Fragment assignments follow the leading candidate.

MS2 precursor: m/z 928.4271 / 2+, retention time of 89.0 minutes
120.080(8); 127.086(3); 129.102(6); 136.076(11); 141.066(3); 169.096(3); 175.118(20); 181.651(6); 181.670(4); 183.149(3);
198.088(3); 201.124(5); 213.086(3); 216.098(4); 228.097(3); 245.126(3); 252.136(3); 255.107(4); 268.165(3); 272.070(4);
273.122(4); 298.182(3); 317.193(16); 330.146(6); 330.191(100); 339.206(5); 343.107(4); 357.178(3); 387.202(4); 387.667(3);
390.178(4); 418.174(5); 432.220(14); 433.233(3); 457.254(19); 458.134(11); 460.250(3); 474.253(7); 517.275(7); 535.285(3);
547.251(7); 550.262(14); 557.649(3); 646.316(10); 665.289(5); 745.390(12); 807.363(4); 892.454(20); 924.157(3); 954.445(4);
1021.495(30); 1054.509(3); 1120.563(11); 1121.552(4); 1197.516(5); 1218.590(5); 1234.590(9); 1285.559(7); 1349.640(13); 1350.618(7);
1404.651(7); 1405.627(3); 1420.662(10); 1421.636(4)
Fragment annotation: 175.118 y1 +R, 317.193 y3 +AA, 432.220 y4 +D, 547.251 y5 +D, 646.316 y6 +V, 745.390 y7 +V, 892.454 y8 +F, 1021.495 y9 +E, 1120.563 y10 +V, 1234.590 y11 +N, 1349.640 y12 +D, 1420.662 y13 +A, 273.122 b4, 255.107 b4-H2O, 418.174 b5-H2O, 245.126 a4, 198.088 GGT-H2O internal, 216.098 GGT internal, 120.080 Imm-F, 136.076 Imm-Y
Proposed peptide: GGGTYADNVEFVVDDAAR
Posterior probability: 95%
Other contenders: none found
Mods: none; Theoretical neutral mass: 1854.8384 Da; Error: +0.7 ppm; Matched intensity: 40%; Bonds covered: 13 of 17; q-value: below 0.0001; From protein: Iron-sulfur cluster assembly SufBD family protein Rv1462 (Rv1462, P9WFP5); Neutral mass: 1854.840 Da

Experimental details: The sample under study is from Mycobacterium tuberculosis H37Rv. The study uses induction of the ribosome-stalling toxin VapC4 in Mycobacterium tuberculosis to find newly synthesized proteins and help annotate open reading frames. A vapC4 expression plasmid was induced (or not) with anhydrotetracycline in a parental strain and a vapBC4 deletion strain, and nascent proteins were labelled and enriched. Enzymatic digestion was performed using trypsin. Which instrument? Orbitrap Eclipse.